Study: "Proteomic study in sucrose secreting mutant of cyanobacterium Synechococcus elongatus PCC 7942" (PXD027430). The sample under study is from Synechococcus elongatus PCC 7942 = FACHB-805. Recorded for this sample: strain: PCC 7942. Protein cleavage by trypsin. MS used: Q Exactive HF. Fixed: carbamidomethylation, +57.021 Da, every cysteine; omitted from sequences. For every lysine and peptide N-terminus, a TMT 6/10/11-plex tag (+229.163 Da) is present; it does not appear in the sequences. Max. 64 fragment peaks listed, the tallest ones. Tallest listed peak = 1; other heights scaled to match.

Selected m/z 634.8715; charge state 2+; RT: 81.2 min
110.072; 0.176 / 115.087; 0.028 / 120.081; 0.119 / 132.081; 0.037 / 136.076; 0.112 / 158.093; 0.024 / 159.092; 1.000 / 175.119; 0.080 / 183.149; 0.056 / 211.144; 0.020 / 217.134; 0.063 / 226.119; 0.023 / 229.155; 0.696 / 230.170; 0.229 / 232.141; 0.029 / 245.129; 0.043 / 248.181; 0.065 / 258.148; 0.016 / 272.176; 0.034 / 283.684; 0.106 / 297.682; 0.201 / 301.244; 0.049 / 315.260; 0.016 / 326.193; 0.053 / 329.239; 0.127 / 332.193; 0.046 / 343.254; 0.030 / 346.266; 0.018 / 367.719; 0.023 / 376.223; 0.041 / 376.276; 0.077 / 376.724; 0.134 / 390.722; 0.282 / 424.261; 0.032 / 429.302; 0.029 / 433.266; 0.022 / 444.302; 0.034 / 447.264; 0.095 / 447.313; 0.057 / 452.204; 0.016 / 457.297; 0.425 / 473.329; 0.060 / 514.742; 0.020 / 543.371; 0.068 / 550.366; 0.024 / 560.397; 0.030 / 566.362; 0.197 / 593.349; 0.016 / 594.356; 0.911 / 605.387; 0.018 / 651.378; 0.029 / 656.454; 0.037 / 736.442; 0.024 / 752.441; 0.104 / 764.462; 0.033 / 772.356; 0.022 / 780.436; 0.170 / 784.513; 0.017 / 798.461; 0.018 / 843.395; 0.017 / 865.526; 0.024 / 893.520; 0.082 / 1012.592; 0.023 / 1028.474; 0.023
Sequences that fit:
1. VQHWLFPI - 99%
Calculated mass: 1267.7280 Da
Error: +0.3 ppm
Cleavages seen: 6 of 7
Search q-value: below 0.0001
Precursor neutral mass: 1267.728 Da
Stretches of unproven order: P7-I8
Annotation: 110.072 is immonium H, 120.081 is immonium F, 159.092 is immonium W, 211.144 is y2-H2O, 217.134 is internal FP-CO, 229.155 is y2, 230.170 is intact tag, 245.129 is internal FP, 301.244 is a1, 329.239 is b1, 376.223 is y3, 390.722 is b4++, 429.302 is a2, 447.264 is b5++, 452.204 is internal QHW, 457.297 is b2, 566.362 is a3, 594.356 is b3, 752.441 is a4, 780.436 is b4, 865.526 is a5, 893.520 is b5